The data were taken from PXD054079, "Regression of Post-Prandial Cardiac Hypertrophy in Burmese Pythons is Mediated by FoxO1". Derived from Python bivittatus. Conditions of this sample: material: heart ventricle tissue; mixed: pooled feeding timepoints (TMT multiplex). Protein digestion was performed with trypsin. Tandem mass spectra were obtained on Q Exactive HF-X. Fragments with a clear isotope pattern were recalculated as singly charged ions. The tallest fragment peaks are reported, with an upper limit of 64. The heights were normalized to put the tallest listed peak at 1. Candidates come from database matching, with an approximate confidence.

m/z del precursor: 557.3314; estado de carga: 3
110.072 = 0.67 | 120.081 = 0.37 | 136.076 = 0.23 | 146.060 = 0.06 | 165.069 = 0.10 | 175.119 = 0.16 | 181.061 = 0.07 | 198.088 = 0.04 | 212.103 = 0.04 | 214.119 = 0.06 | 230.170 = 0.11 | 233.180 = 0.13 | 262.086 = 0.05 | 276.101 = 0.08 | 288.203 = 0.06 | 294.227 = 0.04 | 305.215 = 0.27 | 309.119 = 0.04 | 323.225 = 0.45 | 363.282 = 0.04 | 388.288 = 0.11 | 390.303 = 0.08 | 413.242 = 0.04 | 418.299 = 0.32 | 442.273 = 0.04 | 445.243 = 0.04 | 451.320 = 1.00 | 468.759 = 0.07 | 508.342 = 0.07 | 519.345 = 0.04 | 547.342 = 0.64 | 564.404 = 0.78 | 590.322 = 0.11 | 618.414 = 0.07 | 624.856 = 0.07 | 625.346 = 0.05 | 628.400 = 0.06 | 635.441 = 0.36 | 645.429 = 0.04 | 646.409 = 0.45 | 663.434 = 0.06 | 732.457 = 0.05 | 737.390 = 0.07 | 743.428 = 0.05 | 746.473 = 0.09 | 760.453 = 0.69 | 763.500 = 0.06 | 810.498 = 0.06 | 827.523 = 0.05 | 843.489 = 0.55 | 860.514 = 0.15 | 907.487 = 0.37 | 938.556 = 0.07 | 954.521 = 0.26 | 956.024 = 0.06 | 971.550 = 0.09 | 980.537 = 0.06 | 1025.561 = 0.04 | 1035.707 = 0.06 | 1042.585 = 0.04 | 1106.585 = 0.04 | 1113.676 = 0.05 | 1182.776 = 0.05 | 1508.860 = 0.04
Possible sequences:
  [TMTpro]-LEVNM[Oxidation]QALK[TMTpro] | 99%
Modifications: a TMTpro tag on the N-terminus, oxidation on M5 and a TMTpro tag on K9
Mass error: -0.4 ppm
Explained intensity: 59%
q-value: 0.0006
Measured neutral mass: 1668.972 Da
Residues whose order the peaks leave open: none
Peak annotations: 214.119 is int(VN) | 262.086 is int(NM[Oxidation]) | 276.101 is int(M[Oxidation]Q) | 305.215 is whole tag | 390.303 is a1 | 418.299 is b1 | 451.320 is y1 | 519.345 is a2 | 547.342 is b2 | 564.404 is y2 | 618.414 is a3 | 628.400 is b3-H2O | 635.441 is y3 | 646.409 is b3 | 732.457 is a4 | 743.428 is b4-NH3 | 746.473 is y4-NH3 | 760.453 is b4 | 763.500 is y4 | 843.489 is b5-CH4SO | 907.487 is b5 | 971.550 is b6-CH4SO | 1042.585 is b7-CH4SO | 1106.585 is b7